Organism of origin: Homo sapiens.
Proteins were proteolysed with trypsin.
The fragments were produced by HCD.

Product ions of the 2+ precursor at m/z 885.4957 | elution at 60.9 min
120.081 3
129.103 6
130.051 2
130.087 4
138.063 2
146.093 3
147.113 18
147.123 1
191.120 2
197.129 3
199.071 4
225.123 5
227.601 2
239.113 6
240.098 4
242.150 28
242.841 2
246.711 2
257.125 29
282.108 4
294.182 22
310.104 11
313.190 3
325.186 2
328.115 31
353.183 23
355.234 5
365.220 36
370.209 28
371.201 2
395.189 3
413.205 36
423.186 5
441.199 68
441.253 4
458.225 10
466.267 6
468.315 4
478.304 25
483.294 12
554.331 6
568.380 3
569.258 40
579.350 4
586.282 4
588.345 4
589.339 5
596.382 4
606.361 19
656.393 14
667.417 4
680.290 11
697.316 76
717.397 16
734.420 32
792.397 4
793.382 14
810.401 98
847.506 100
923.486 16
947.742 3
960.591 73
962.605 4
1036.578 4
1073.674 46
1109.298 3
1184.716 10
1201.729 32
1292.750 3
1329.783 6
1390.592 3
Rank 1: (pyro)-QSELQQLILQQIAFK
How sure: 0.99
PTMs: cyclisation to pyroglutamate on the N-terminus
Theoretical neutral mass: 1768.9723 Da
Matched intensity: 87%
Protein: Transcription factor Dp family member 3 (TFDP3, Q5H9I0)
Protein positions: 215-229
Protein's organism: Homo sapiens
Neutral mass: 1768.977 Da
Interpreted peaks: y1 at 147.113 | y2 at 294.182 | y3 at 365.220 | y4 at 478.304 | y5 at 606.361 | y6 at 734.420 | y7 at 847.506 | y8 at 960.591 | y9 at 1073.674 | y10 at 1201.729 | y11 at 1329.783 | b2 at 199.071 | b3 at 328.115 | b4 at 441.199 | b5 at 569.258 | b6 at 697.316 | b7 at 810.401 | b8 at 923.486 | b9 at 1036.578 | y1-H2O at 129.103 | y1-NH3 at 130.087 | y5-NH3 at 589.339 | y6-NH3 at 717.397 | y10-NH3 at 1184.716 | b3-H2O at 310.104 | b4-H2O at 423.186 | b6-NH3 at 680.290 | b7-H2O at 792.397 | b7-NH3 at 793.382 | a4 at 413.205 | internal LQ at 242.150 | internal QQ at 257.125 | internal QIA at 313.190 | internal QLI at 355.234 | internal LQQ at 370.209 | internal SELQ at 458.225 | internal LQQL at 483.294 | imm F at 120.081